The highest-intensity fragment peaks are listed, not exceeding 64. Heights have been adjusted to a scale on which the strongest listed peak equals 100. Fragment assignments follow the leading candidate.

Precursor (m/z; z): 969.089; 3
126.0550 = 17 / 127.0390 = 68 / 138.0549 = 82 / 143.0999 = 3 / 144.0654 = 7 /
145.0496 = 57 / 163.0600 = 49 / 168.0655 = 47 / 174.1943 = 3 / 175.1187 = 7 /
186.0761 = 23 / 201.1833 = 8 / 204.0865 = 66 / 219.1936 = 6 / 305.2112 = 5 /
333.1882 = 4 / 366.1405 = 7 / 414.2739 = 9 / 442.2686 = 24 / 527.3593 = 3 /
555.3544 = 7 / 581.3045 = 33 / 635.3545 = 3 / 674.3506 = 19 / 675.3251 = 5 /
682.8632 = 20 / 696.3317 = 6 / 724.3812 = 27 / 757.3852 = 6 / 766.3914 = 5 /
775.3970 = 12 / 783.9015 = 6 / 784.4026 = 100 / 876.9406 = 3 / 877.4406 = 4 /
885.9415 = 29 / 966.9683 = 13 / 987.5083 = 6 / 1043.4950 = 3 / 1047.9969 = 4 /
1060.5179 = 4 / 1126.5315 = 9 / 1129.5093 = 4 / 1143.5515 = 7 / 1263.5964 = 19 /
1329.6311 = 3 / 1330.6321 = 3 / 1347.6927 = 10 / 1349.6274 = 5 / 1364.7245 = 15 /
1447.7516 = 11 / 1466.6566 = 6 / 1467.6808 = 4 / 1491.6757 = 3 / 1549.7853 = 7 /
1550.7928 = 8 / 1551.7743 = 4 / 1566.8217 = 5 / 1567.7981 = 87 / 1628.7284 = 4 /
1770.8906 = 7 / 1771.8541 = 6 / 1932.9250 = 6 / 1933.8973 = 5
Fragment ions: y1 at 175.1187, y3 at 333.1882, y5 at 581.3045, y6 at 696.3317, b1 at 442.2686, b2 at 555.3544, a1 at 414.2739, a2 at 527.3593, oxonium HexNAc fragment at 138.0549, oxonium HexNAc fragment at 144.0654, oxonium HexNAc-2H2O at 168.0655, oxonium HexNAc-H2O at 186.0761, oxonium HexNAc at 204.0865, oxonium HexHexNAc at 366.1405, Y0²⁺ at 682.8632, Y1²⁺ at 784.4026, Y2²⁺ at 885.9415, Y3²⁺ at 966.9683, Y4²⁺ at 1047.9969, Y0 at 1364.7245, Y1 at 1567.7981, Y2 at 1770.8906, Y3 at 1932.9250, tag ion at 305.2112
Best match: (+304.21)-HLN(+1540.53)DTFSAR
How sure: 90%
Modifications: an iTRAQ 8-plex tag on the N-terminus and an N-glycan of composition HexNAc2Hex7 on N3; Monoisotopic mass: 2904.2436 Da; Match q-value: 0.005; Residues whose order the peaks leave open: T5-F6, S7-A8

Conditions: Material from Bos taurus was analysed. Conditions of this sample: material: serum; extract: abundant protein depletion (ProteoMiner), tryptic peptides. Digestion protease: trypsin. Peptides were fragmented with HCD and the spectra were recorded on LTQ Orbitrap.